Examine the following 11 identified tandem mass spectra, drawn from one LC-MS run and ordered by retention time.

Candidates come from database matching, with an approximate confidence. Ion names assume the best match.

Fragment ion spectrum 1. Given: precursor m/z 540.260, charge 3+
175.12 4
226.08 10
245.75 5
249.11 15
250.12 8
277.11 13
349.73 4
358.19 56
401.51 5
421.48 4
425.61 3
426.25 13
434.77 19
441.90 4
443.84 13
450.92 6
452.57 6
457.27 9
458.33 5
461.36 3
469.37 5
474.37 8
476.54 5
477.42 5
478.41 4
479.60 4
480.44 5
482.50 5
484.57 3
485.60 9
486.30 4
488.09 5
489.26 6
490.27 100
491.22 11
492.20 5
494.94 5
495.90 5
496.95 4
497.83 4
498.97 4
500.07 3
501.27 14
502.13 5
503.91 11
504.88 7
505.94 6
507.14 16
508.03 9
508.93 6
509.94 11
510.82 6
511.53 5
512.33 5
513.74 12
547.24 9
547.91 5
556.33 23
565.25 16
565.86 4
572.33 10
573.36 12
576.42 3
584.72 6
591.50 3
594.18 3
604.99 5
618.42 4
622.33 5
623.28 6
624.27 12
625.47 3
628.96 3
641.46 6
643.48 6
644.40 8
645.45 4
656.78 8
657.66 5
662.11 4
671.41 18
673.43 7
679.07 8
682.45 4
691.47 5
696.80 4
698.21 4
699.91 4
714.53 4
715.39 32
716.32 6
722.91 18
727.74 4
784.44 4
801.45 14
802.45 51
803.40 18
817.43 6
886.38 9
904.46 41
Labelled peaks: 490.27 is y4 | 618.42 is y5 | 715.39 is y6 | 358.19 is y6++ | 802.45 is y7 | 817.43 is b7 | 904.46 is b8 | 501.27 is b9++ | 565.25 is b10++ | 556.33 is b10-H2O++ | 722.91 is y12++ or b13++ | 886.38 is b8-H2O or y8-NH3 | 491.22 is y4 isotope | 803.40 is y7 isotope
First choice: SSYLHQTSPQPAM[Oxidation]R
Posterior probability: 99%
Backbone bonds with an ion: 4 of 13
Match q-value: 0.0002
Neutral mass: 1617.758 Da

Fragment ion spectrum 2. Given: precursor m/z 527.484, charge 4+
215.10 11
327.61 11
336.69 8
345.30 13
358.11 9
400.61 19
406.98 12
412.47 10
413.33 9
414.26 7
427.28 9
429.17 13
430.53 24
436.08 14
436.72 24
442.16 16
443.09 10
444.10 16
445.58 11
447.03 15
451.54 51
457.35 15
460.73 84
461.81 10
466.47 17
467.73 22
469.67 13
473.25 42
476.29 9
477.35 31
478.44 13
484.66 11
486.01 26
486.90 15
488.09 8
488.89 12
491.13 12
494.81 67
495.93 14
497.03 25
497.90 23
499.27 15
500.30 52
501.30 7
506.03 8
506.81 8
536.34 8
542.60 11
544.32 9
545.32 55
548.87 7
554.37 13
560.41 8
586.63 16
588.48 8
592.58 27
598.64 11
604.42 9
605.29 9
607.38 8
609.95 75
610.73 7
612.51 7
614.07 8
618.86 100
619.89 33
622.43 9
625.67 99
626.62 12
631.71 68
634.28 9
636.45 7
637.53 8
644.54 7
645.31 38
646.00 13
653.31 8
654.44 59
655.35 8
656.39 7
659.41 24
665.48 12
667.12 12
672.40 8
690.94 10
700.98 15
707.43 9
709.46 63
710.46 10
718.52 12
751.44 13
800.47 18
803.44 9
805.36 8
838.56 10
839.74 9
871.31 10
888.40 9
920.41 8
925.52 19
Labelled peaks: 803.44 is y7 | 494.81 is y9++ | 545.32 is y10++ | 618.86 is y11++ | 654.44 is y12++ | 718.52 is y13++ | 631.71 is y17+++ | 215.10 is b2 | 429.17 is b4 | 544.32 is b5 | 672.40 is b6 | 800.47 is b7 | 871.31 is b8 | 536.34 is y10-H2O++ | 560.41 is b10++ or y15+++
First choice: LTVDDQQAM[Oxidation]TGQM[Oxidation]AGDHTR
Posterior probability: 99%
Backbone bonds with an ion: 9 of 18
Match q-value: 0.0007
Neutral mass: 2105.907 Da

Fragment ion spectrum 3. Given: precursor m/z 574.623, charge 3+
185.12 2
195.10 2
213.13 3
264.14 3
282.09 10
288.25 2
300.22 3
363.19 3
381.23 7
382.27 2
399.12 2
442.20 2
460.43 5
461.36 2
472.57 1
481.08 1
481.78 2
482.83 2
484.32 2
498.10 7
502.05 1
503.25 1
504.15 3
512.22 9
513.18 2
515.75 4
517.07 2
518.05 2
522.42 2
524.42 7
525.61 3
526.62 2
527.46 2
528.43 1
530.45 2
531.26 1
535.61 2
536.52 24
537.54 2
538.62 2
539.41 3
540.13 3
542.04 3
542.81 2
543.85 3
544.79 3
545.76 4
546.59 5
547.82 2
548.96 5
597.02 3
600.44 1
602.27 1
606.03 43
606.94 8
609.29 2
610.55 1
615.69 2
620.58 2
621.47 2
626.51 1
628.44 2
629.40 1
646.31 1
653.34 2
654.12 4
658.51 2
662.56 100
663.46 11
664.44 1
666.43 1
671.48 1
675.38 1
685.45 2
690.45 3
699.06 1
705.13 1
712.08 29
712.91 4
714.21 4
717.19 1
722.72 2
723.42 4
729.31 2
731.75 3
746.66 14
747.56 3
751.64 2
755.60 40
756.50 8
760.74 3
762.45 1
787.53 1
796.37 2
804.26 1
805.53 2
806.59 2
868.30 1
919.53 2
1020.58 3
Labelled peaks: 628.44 is y5 | 919.53 is y7 | 460.43 is y7++ | 524.42 is y8++ | 606.03 is y9++ | 662.56 is y10++ | 712.08 is y11++ | 755.60 is y12++ | 536.52 is y13+++ | 213.13 is b2 | 300.22 is b3 | 512.22 is b5 | 746.66 is y12-H2O++ | 195.10 is b2-H2O | 282.09 is b3-H2O | 381.23 is b4-H2O | 382.27 is b4-H2O isotope | 513.18 is b5 isotope
First choice: DPSVLYQYQTHSKR
Posterior probability: 99%
Backbone bonds with an ion: 8 of 13
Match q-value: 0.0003
Neutral mass: 1720.847 Da

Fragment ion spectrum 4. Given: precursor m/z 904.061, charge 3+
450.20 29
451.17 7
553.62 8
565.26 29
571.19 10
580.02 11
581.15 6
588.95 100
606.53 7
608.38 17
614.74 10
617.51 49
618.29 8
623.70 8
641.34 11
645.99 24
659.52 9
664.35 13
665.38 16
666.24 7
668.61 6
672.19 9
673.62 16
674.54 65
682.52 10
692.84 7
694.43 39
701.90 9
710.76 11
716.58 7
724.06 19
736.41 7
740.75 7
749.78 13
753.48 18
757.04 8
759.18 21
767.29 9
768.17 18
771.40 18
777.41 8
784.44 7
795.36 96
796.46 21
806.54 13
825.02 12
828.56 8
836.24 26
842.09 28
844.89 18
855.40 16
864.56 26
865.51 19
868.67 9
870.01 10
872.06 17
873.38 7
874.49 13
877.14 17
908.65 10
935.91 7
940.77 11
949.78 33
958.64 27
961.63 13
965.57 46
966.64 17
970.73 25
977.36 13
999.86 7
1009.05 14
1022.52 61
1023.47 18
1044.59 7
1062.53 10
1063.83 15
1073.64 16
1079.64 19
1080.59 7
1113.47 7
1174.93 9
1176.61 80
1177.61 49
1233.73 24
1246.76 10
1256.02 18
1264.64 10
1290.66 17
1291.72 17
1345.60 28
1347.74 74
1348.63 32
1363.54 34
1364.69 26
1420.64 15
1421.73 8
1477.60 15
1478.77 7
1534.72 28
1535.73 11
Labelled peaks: 450.20 is y4 | 565.26 is y5 | 694.43 is y6 | 795.36 is y7 | 908.65 is y8 | 965.57 is y9 | 1022.52 is y10 | 1079.64 is y11 | 1176.61 is y12 | 588.95 is y12++ | 1233.73 is y13 | 617.51 is y13++ | 1290.66 is y14 | 645.99 is y14++ | 1347.74 is y15 | 674.54 is y15++ | 724.06 is y16++ | 825.02 is y18++ | 970.73 is y21++ | 1063.83 is y23++ | 672.19 is b6 | 771.40 is b7 | 828.56 is b8 | 1062.53 is b10 | 1264.64 is b12 | 1363.54 is b13 | 682.52 is b13++ | 1420.64 is b14 | 710.76 is b14++ | 1477.60 is b15 | 1534.72 is b16 | 844.89 is b18++ | 873.38 is b19++ | 958.64 is b21++ | 1009.05 is b22++ | 1073.64 is b23++ | 1174.93 is b25++ | 777.41 is y7-H2O | 753.48 is b7-H2O | 1044.59 is b10-H2O | 1345.60 is b13-H2O | 864.56 is b19-H2O++ | 949.78 is b21-H2O++ | 451.17 is y4 isotope | 796.46 is y7 isotope | 966.64 is y9 isotope | 1023.47 is y10 isotope | 1080.59 is y11 isotope | 1291.72 is y14 isotope | 1348.63 is y15 isotope | 1364.69 is b13 isotope | 1421.73 is b14 isotope | 1478.77 is b15 isotope | 1535.73 is b16 isotope
First choice: SLSC[Carbamidomethyl]HSVGSM[Oxidation]DSVGGGPGGGLTEDSSTR
Posterior probability: 99%
Backbone bonds with an ion: 19 of 27
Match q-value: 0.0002
Neutral mass: 2709.161 Da

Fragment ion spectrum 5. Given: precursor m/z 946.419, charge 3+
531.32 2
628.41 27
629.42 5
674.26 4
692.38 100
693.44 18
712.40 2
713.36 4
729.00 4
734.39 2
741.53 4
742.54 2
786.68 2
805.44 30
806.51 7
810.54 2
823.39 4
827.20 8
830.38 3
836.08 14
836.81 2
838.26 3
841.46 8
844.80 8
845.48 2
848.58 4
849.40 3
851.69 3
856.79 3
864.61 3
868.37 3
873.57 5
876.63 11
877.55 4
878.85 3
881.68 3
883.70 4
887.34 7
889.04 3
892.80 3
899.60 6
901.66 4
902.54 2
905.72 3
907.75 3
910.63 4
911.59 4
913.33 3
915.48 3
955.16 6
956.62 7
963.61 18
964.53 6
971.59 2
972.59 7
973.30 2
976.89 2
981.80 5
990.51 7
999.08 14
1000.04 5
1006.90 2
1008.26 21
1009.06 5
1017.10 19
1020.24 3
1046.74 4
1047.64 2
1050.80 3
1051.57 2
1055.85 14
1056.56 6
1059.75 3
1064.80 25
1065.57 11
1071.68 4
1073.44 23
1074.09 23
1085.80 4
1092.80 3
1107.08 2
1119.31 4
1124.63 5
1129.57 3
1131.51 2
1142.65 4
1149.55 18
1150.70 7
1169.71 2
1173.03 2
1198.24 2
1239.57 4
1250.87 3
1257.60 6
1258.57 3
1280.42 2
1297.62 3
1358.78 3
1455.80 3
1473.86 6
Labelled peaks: 692.38 is y6 | 805.44 is y7 | 876.63 is y8 | 963.61 is y9 | 1149.55 is y11 | 999.08 is y19++ | 1297.62 is y24++ | 713.36 is b6 | 841.46 is b7 | 1257.60 is b11 | 844.80 is b15++ | 1017.10 is b19++ | 1073.44 is b20++ | 1239.57 is b11-H2O | 836.08 is b15-H2O++ or y23-H2O+++ | 1008.26 is b19-H2O++ or b19-NH3++ | 1064.80 is b20-H2O++ or b20-NH3++ | 693.44 is y6 isotope | 806.51 is y7 isotope | 877.55 is y8 isotope | 964.53 is y9 isotope | 1150.70 is y11 isotope | 1258.57 is b11 isotope
First choice: ENAERLQDDADTDNTGESALPTM[Oxidation]TAR
Posterior probability: 99%
Backbone bonds with an ion: 9 of 25
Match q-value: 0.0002
Neutral mass: 2836.235 Da

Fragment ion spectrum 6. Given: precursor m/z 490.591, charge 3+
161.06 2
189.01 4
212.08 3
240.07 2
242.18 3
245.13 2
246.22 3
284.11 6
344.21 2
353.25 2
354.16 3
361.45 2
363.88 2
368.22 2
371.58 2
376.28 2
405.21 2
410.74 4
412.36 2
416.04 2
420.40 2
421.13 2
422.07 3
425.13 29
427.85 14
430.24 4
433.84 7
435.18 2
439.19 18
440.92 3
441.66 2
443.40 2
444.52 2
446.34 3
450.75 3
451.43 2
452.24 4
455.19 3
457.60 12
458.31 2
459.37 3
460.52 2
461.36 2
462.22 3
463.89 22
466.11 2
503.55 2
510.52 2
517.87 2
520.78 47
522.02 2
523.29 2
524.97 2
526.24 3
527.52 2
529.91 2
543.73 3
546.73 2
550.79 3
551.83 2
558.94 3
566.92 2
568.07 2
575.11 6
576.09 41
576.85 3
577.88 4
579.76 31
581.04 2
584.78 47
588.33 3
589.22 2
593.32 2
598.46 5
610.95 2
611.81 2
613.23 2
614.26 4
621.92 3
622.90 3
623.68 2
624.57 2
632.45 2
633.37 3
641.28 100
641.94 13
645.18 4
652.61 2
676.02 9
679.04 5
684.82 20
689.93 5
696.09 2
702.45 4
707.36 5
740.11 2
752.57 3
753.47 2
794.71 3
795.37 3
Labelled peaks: 576.09 is y4 | 707.36 is y5 | 439.19 is y7++ | 520.78 is y8++ | 641.28 is y10++ | 427.85 is y10+++ | 684.82 is y11++ | 189.01 is b2 | 430.24 is b4 | 593.32 is b5 | 676.02 is y11-H2O++ | 584.78 is y9++ or b10++
First choice: TSLQYGIMC[Carbamidomethyl]LKR
Posterior probability: 99%
Backbone bonds with an ion: 6 of 11
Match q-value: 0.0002
Neutral mass: 1468.751 Da

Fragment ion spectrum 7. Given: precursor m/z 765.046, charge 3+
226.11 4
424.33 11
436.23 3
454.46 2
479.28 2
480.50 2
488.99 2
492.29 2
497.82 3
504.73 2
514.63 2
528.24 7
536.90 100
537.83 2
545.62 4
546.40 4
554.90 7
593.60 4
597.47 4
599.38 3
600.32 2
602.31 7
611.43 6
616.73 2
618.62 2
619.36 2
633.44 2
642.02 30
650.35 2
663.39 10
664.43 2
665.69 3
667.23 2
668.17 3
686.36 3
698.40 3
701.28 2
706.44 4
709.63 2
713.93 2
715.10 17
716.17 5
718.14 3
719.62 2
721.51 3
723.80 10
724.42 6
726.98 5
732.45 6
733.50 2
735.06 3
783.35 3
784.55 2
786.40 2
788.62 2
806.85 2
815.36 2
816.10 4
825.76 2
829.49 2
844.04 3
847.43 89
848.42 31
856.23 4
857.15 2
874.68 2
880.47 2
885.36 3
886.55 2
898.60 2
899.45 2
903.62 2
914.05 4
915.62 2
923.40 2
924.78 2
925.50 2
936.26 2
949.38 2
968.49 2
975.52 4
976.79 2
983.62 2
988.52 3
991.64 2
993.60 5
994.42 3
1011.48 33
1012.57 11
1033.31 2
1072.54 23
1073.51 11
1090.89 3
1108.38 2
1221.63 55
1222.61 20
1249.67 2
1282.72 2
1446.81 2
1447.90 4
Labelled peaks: 663.39 is y5 | 847.43 is y7 | 424.33 is y7++ | 975.52 is y8 | 1072.54 is y9 | 536.90 is y9++ | 1282.72 is y11 | 642.02 is y11++ | 698.40 is y12++ | 554.90 is b10++ | 1221.63 is b11 | 611.43 is b11++ | 1446.81 is b13 | 723.80 is b13++ | 816.10 is b15++ | 715.10 is b13-H2O++ | 783.35 is a7 | 1011.48 is b9 or b18++ | 664.43 is y5 isotope | 848.42 is y7 isotope | 1073.51 is y9 isotope | 1222.61 is b11 isotope
First choice: LQTHDESSLPLPQPSPFM[Oxidation]PR
Posterior probability: 99%
Backbone bonds with an ion: 7 of 19
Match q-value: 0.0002
Neutral mass: 2292.116 Da

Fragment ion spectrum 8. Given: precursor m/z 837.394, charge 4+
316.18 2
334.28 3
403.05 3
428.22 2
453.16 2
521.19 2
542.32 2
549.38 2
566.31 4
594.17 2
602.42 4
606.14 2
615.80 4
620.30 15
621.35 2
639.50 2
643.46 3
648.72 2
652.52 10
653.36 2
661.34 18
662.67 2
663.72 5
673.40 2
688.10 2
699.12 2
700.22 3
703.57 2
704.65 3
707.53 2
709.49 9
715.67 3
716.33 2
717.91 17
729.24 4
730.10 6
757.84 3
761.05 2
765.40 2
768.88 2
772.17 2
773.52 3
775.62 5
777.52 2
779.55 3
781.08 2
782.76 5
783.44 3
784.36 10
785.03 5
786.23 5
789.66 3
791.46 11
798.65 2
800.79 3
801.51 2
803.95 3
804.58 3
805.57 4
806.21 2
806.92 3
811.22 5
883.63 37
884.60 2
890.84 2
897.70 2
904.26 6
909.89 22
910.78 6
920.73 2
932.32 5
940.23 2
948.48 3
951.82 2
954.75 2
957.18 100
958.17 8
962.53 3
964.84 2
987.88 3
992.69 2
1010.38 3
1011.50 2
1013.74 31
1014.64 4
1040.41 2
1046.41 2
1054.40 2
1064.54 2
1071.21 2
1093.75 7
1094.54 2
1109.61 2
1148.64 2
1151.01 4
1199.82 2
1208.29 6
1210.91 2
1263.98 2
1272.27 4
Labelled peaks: 1010.38 is y9 | 784.36 is y14++ | 883.63 is y16++ | 957.18 is y17++ | 1013.74 is y18++ | 1093.75 is y19++ | 1208.29 is y21++ | 1272.27 is y22++ | 909.89 is y24+++ | 334.28 is b3 | 620.30 is b6 | 932.32 is b9 | 661.34 is b12++ | 717.91 is b13++ | 791.46 is b14++ | 652.52 is b12-H2O++ | 621.35 is b6 isotope | 1011.50 is y9 isotope
First choice: HPVTGQPSQDNC[Carbamidomethyl]IFVVNDQTVATMTSEDKK
Posterior probability: 98%
Backbone bonds with an ion: 10 of 29
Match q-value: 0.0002
Neutral mass: 3345.547 Da

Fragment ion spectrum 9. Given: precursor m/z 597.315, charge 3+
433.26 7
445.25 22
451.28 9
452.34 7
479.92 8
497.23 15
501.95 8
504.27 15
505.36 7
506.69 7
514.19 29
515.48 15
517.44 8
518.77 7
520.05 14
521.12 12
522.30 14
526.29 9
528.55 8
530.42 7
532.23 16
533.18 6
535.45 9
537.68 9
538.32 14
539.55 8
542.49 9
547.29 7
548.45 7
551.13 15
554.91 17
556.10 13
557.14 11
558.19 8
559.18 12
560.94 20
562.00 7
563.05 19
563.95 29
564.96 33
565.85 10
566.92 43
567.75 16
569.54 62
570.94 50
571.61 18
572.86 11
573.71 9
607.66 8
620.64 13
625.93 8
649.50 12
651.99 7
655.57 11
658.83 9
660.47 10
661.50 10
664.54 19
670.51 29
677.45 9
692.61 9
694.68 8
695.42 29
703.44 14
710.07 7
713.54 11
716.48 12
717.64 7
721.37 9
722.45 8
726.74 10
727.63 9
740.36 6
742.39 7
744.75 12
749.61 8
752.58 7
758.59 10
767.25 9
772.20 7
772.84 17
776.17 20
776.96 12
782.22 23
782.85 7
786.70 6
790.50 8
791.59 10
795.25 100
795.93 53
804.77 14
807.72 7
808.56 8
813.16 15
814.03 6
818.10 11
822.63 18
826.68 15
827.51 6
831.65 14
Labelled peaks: 451.28 is y3 | 695.42 is y12++ | 795.25 is y14++ | 670.51 is b13++ | 808.56 is b15++
First choice: AEEAGELSVKLDPYIR
Posterior probability: 95%
Backbone bonds with an ion: 4 of 15
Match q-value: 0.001
Neutral mass: 1788.923 Da

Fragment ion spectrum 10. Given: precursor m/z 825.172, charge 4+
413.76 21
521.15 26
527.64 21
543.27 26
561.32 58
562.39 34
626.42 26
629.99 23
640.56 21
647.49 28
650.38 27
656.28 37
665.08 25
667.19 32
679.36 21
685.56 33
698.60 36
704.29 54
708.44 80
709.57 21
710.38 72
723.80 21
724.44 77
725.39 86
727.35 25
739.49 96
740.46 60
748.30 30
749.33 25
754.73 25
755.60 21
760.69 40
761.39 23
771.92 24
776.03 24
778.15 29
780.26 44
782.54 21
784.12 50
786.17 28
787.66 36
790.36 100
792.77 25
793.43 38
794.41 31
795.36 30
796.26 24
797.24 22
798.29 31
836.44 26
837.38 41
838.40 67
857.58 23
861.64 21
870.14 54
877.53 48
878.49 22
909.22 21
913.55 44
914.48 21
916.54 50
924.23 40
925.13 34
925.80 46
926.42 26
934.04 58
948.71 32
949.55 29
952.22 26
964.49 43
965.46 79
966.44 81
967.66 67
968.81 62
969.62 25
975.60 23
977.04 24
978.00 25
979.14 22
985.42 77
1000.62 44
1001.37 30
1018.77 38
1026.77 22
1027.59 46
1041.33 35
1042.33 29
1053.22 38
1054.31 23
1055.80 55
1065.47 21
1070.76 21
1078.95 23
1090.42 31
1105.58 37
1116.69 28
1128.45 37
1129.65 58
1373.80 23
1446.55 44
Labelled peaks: 739.49 is y7 | 413.76 is y8++ | 913.55 is y9 | 1000.62 is y10 | 780.26 is y16++ | 837.38 is y17++ | 985.42 is y20++ | 710.38 is b7 | 665.08 is b12++ | 708.44 is b13++ | 870.14 is b16++ | 934.04 is b17++ | 1055.80 is b20++ | 914.48 is y9 isotope
First choice: SHPSLSTTNQQM[Oxidation]SPIIQSVGSTSSSPALLGIR
Posterior probability: 99%
Backbone bonds with an ion: 11 of 31
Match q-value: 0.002
Neutral mass: 3296.659 Da

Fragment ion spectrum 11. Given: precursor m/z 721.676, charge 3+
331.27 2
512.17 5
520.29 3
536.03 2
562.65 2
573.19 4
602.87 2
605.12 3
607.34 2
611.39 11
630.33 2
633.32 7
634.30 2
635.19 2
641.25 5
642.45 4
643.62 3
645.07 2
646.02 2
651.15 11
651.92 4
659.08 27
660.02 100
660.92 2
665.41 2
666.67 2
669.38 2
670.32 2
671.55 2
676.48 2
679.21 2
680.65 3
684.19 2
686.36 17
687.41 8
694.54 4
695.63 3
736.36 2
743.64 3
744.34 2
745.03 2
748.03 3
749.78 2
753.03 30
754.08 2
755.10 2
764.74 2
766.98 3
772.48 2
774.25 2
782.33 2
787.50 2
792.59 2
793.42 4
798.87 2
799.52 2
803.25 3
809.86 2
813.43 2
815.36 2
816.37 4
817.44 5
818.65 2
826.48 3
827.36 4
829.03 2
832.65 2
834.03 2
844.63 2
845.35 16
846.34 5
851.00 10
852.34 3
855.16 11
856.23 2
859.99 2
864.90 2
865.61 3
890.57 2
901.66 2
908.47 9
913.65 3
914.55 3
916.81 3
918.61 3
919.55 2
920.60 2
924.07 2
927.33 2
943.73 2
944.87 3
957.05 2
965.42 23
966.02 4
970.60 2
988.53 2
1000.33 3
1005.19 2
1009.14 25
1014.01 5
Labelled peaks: 573.19 is y5 | 686.36 is y6 | 611.39 is y11++ | 660.02 is y12++ | 753.03 is y13++ | 855.16 is y15++ | 512.17 is b5 | 659.08 is b6 | 845.35 is b7 | 1009.14 is b18++ | 651.15 is y12-H2O++ or y12-NH3++ | 687.41 is y6 isotope | 846.34 is b7 isotope
First choice: [Gln->pyro-Glu]-QVDEGM[Oxidation]WPPPNNLLNQSPK
Posterior probability: 99%
Backbone bonds with an ion: 8 of 18
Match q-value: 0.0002
Neutral mass: 2162.006 Da

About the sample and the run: The study covers Mus musculus and Rattus norvegicus. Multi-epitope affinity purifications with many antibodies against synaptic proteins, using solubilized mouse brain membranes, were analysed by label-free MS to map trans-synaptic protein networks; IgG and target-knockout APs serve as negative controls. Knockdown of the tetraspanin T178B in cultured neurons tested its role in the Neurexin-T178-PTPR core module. The protein sample was treated with trypsin for digestion. Ion dissociation was performed by CID. MS2 resolution: low (0.5 m/z tolerance).